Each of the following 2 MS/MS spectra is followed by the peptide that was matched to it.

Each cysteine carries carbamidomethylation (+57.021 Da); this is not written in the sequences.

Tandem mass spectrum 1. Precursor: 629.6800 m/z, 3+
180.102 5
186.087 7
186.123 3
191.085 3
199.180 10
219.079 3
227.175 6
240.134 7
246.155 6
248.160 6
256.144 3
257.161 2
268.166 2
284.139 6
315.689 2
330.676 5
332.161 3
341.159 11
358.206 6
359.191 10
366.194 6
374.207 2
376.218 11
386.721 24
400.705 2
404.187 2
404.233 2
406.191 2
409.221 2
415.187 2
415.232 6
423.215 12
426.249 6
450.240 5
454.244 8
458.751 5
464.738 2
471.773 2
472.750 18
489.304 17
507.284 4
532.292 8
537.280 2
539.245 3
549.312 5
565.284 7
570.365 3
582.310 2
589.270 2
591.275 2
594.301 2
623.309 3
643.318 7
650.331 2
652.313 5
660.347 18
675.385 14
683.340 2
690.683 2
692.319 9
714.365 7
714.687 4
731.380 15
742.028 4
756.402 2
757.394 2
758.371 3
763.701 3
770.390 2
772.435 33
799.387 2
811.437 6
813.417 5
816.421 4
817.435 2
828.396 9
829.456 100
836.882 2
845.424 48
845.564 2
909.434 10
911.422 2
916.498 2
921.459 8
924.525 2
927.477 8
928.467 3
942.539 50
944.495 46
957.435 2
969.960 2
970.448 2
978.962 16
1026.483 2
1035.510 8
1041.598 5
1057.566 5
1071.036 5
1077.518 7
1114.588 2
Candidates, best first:
1. KQFGAQANVIGPWIQTK picked at isotope +1, probability 90%
Molecular formula: C87H136N24O23 | Matched intensity: 72% | Residues whose order the peaks leave open: K1-Q2, G4-A5, T16-K17
Labelled peaks: 180.102 [y3-17(2+)], 186.087 [AN internal], 240.134 [b2-17], 248.160 [y2], 256.144 [PW-28 internal], 257.161 [b2], 268.166 [IGP internal], 284.139 [PW internal], 330.676 [b6(2+)], 341.159 [GPW internal], 358.206 [y3-18], 359.191 [y3-17], 366.194 [b7(2+)], 376.218 [y3], 386.721 [y6(2+)], 404.233 [b3], 415.232 [y7(2+)], 423.215 [b8(2+)], 454.244 [IGPW internal], 471.773 [y8(2+)], 472.750 [b9(2+)], 489.304 [y4], 532.292 [b5], 643.318 [b6-17], 660.347 [b6], 675.385 [y5], 714.365 [b7-17], 731.380 [b7], 772.435 [y6], 811.437 [y7-18], 817.435 [a8], 828.396 [b8-17], 829.456 [y7], 845.424 [b8], 916.498 [a9], 924.525 [y8-18], 927.477 [b9-17], 942.539 [y8], 944.495 [b9], 1041.598 [y9], 1057.566 [b10], 1114.588 [b11]

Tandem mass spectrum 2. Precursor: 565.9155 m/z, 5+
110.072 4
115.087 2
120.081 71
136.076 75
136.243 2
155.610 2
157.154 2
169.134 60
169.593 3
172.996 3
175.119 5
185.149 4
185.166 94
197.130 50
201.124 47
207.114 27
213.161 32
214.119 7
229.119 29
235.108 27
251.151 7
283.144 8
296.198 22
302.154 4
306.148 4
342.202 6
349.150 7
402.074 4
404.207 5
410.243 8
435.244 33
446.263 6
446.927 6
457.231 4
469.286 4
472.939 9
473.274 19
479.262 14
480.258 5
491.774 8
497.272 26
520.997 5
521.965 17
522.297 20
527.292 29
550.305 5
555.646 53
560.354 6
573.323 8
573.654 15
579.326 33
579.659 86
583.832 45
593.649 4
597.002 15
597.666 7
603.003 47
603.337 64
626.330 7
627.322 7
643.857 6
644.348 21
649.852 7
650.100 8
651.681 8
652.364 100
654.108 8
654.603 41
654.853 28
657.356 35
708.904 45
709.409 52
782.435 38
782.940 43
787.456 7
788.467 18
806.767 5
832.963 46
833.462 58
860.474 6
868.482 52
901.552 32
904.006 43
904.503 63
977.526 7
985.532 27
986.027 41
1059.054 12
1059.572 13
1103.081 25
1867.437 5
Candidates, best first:
1. VIPVVNSFYAATFLHLAHVWRTQR, probability 99%
Molecular formula: C134H201N37O31 | Precursor error: +4.3 ppm | Matched intensity: 73% | Residues whose order the peaks leave open: V1-I2, P3-S7, H18-Q23
Labelled peaks: 110.072 [immonium H], 120.081 [immonium F], 136.076 [immonium Y], 169.134 [PV-28 internal], 175.119 [y1], 185.166 [a2], 197.130 [PV internal], 207.114 [SF-28 internal], 213.161 [b2], 214.119 [VN internal], 235.108 [SF internal], 251.151 [LH internal], 296.198 [PVV internal], 306.148 [YAA internal], 349.150 [NSF internal], 410.243 [PVVN internal], 435.244 [y10(3+)], 472.939 [y11(3+)], 491.774 [y7(2+)], 497.272 [PVVNS internal], 521.965 [y12(3+)], 522.297 [y12(3+)+i], 527.292 [y8(2+)], 555.646 [y13(3+)], 579.326 [y14(3+)], 583.832 [y9(2+)], 603.003 [y15(3+)], 603.337 [y15(3+)+i], 643.857 [y10-17(2+)], 652.364 [y10(2+)], 657.356 [y16(3+)], 708.904 [y11(2+)], 709.409 [y11(2+)+i], 782.435 [y12(2+)], 782.940 [y12(2+)+i], 832.963 [y13(2+)], 833.462 [y13(2+)+i], 868.482 [y14(2+)], 904.006 [y15(2+)], 904.503 [y15(2+)+i], 985.532 [y16(2+)], 986.027 [y16(2+)+i], 1059.054 [y17(2+)]

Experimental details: This sample is of Homo sapiens origin. Proteolysis: trypsin. The spectra were recorded with HCD fragmentation.